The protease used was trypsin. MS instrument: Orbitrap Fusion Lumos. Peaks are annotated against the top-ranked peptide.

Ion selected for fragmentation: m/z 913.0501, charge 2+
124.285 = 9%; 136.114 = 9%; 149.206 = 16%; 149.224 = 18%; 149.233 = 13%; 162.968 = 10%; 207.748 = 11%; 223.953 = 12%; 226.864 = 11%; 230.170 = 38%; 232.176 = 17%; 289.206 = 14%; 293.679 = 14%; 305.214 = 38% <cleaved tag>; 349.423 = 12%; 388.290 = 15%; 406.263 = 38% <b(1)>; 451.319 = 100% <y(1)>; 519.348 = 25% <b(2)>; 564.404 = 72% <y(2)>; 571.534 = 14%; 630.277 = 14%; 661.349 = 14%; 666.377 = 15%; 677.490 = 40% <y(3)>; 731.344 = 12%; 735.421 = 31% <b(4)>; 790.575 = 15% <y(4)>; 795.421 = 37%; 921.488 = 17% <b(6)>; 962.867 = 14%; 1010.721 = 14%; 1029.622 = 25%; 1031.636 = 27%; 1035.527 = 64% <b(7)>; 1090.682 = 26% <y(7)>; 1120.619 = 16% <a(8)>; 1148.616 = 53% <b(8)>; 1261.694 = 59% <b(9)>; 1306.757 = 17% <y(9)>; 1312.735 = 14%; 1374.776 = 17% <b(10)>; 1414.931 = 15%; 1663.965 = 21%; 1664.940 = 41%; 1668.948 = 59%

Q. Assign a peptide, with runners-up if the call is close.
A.
1. [TMTpro]-TISEGENLLLK[TMTpro] [0.99]

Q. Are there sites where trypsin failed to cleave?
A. No, none.

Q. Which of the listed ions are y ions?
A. y1, y2, y3, y4, y7 and y9.